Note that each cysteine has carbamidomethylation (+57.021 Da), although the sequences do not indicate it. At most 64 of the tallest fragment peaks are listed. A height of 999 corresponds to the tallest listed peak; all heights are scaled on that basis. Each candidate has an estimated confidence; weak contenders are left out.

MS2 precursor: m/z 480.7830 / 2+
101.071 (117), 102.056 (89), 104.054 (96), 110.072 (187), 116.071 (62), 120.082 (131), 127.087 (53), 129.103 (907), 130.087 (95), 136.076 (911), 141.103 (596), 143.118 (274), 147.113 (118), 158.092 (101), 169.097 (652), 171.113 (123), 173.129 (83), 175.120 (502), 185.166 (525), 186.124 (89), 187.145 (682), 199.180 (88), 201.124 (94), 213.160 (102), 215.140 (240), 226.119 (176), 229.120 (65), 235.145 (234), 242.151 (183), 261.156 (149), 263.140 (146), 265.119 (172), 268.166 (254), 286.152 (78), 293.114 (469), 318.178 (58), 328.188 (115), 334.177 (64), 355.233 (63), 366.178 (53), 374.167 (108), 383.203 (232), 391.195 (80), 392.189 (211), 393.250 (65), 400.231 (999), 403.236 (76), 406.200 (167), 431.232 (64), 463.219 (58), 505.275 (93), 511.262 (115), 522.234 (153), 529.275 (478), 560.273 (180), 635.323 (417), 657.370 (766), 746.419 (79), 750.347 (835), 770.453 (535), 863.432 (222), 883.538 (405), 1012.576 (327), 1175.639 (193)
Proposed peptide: TLIQIMNK (0.90)
Mods: none
Explained intensity: 17%
Residues the ladder does not order: T1-L2, I3-Q4
Annotation: Imm-Q 101.07, Imm-M 104.05, y1-H2O 129.10, y1-NH3 130.09, y1 147.11, a2 187.15, b2 215.14, y2 261.16, y3 392.19, y4 505.28, y6 746.42
Likely also present: VLDLMSER (2+), giving y1 175.12, b2 213.16, b3 328.19, y3 391.20, y4 522.23, y6 750.35, y7 863.43

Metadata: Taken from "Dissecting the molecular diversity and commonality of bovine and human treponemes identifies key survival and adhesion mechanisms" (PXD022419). The enzyme used for digestion was trypsin. Recorded on Q Exactive.